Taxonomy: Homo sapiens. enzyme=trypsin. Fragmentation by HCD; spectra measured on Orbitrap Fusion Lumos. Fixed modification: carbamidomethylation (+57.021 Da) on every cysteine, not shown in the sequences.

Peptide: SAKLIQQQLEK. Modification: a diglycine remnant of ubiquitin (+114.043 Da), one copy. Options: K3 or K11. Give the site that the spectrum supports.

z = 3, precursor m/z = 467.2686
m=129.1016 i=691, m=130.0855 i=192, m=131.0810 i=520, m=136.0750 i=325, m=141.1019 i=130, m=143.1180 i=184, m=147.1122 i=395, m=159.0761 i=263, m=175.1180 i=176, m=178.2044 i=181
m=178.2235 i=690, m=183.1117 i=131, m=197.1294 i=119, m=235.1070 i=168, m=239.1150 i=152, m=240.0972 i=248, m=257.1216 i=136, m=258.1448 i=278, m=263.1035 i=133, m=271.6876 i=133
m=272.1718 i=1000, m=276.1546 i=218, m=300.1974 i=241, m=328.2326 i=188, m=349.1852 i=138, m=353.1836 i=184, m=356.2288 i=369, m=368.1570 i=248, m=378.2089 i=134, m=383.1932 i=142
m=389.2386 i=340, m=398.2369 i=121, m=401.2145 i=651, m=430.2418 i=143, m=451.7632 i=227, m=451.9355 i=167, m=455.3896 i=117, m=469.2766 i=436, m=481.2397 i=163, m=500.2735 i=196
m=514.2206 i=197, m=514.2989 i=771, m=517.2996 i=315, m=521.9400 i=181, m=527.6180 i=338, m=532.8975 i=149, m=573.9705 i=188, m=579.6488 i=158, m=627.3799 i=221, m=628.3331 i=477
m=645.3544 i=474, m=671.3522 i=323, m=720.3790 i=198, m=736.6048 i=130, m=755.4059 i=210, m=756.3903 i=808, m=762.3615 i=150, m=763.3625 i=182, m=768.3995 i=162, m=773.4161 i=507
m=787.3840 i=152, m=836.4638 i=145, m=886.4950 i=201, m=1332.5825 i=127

Site = K3; peptide = SAK(gg)LIQQQLEK. Localization to K3 is in line with b3 at 401.2145, b4 at 514.2989 and y6 at 773.4161; localization to K11 is not.

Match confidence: 99%
Fragment annotation: 129.10: y1-H2O, 130.09: y1-NH3, 131.08: a2, 147.11: y1, 159.08: b2, 257.12: internal QQ, 258.14: y2-H2O, 276.15: y2, 328.23: internal K(gg)L-CO, 356.23: internal K(gg)L, 378.21: y6-H2O++, 389.24: y3, 401.21: b3, 500.27: y4-NH3, 514.30: b4, 517.30: y4, 627.38: b5, 628.33: y5-NH3, 645.35: y5, 755.41: y6-H2O, 756.39: y6-NH3, 773.42: y6, 886.50: y7